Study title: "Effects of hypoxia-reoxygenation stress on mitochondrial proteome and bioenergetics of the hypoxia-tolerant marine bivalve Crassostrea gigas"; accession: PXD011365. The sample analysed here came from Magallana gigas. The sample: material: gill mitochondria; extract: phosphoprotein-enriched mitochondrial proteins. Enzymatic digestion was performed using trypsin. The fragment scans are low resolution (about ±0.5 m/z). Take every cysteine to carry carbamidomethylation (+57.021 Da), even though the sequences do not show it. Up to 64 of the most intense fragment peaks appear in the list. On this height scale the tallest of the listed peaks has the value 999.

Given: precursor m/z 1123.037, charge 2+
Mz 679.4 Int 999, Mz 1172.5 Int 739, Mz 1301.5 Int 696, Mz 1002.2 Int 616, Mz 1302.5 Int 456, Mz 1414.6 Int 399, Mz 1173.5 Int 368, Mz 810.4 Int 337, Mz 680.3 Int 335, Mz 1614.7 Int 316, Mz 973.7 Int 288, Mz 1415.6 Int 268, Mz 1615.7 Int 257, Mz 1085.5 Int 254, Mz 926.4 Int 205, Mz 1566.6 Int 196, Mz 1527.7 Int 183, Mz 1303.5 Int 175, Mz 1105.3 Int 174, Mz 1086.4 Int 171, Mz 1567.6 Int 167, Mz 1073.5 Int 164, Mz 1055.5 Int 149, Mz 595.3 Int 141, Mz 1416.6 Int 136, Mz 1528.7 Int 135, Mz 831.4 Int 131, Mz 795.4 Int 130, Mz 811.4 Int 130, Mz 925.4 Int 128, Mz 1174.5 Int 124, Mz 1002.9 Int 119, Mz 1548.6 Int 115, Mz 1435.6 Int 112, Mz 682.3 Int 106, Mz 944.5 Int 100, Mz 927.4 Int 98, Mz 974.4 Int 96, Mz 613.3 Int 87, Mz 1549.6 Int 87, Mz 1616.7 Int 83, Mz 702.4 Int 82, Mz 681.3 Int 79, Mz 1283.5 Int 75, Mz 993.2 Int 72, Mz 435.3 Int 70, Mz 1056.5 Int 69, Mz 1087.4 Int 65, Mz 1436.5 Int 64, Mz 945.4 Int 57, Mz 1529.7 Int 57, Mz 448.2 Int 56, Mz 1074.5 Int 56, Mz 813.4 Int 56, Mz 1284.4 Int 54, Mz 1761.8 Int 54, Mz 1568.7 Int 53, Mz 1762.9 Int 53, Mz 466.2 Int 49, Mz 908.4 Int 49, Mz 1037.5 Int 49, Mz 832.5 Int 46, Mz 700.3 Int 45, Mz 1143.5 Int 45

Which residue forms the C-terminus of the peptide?
R, that is, arginine.

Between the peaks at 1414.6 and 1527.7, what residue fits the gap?
Gap: 113.1 | Match: leucine or isoleucine (L/I) | Residue mass: 113.1

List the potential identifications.
ELGPSFSLLESCDMPFFIR
Probability: 99%

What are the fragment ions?
y3 = 435.3; y5 = 679.4; y6 = 810.4; y7 = 925.4; y8 = 1085.5; y9 = 1172.5; y10 = 1301.5; y11 = 1414.6; y12 = 1527.7; y13 = 1614.7; y14 = 1761.8; y16++ = 973.7; y17++ = 1002.2; b8 = 831.4; b9 = 944.5; b10 = 1073.5; b13 = 1435.6; b14 = 1566.6; y7-NH3 = 908.4; y10-H2O = 1283.5; b5-H2O = 466.2; b6-H2O = 613.3; b7-H2O = 700.3; b8-H2O = 813.4; b9-H2O = 926.4; b10-H2O = 1055.5; b14-H2O = 1548.6; y5 isotope = 680.3; y6 isotope = 811.4; b8 isotope = 832.5; b9-H2O isotope = 927.4; b9 isotope = 945.4; b10 isotope = 1074.5; y8 isotope = 1086.4; y9 isotope = 1173.5; y10 isotope = 1302.5; y11 isotope = 1415.6; b13 isotope = 1436.5; y12 isotope = 1528.7; b14-H2O isotope = 1549.6; b14 isotope = 1567.6; y13 isotope = 1615.7; y14 isotope = 1762.9

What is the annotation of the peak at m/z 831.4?
m/z: 831.4 | Ion: b8 | Description: the first 8 residues (ELGPSFSL), charge 1+

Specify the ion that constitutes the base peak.
The identity of the m/z 679.4 peak is y5: the last 5 residues (PFFIR), charge 1+.